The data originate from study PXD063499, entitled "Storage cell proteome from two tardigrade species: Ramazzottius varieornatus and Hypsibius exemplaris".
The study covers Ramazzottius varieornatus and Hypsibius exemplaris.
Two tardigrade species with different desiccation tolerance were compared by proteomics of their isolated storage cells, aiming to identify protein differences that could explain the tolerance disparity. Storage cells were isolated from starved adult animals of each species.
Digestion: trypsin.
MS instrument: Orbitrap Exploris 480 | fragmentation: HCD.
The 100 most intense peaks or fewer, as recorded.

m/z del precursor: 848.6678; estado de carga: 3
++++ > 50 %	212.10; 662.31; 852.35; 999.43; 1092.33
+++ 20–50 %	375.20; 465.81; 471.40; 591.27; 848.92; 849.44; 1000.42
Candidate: TDDDEEEEEEPNLFNM[Oxidation]TDAER
P(correct): 90%
Other possibilities: nothing close
Formula: C101H150N26O49S | Theoretical neutral mass: 2542.9766 Da | Precursor error: +2.0 ppm | Cleavages seen: 6 of 20 | Neutral mass: 2542.982 Da | Stretches of unproven order: T1-E9, P11-L13, N15-M16, T17-D18, A19-R21
Interpreted peaks: internal PN at 212.10 | y3 at 375.20 | y5 at 591.27 | y11++ at 662.31 | y7 at 852.35 | y8 at 999.43 | b9 at 1092.33